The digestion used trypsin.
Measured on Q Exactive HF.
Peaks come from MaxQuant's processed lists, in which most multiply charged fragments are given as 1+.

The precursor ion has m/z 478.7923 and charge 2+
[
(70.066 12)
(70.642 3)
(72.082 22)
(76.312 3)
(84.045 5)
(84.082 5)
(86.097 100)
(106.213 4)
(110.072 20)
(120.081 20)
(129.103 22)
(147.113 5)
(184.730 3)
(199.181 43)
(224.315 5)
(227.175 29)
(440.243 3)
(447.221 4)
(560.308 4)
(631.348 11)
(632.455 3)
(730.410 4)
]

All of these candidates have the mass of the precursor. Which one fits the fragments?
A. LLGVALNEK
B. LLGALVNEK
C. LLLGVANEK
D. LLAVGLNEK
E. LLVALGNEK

The answer is E, LLVALGNEK.

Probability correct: 99%
Assigned peaks: 72.082 [imm(V)], 84.045 [imm(E-H2O)], 84.082 [imm(K-NH3)], 86.097 [imm(L/I)], 129.103 [y1-H2O], 147.113 [y1], 199.181 [a2], 227.175 [b2], 447.221 [y4], 560.308 [y5], 631.348 [y6], 730.410 [y7]